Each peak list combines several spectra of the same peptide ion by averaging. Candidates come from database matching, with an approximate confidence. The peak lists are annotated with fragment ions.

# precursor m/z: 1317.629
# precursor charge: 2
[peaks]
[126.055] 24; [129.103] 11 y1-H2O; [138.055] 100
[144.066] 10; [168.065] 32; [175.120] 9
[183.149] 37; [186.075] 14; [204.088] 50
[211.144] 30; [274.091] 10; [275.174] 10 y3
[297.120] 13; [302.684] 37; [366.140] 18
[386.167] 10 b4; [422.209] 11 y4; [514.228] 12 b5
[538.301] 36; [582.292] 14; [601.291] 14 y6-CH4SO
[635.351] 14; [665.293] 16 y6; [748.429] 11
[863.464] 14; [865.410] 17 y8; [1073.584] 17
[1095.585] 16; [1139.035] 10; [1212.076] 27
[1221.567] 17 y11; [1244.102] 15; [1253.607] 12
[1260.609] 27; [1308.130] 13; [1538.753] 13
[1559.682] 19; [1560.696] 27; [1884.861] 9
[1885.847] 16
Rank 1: AEGQQLVNQAM[Oxidation]GGILQDSINEM[Oxidation]GAK (fairly high, 90%)
Modifications: oxidation on M11 and oxidation on M22
Molecular formula: C107H180N32O41S2
Calculated monoisotopic mass: 2633.2425 Da
Protein match: Uncharacterized protein YggN (yggN, P0ADS9)
Protein positions: 154-178

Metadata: Taxon: Escherichia coli. For these spectra the fragmentation method was HCD.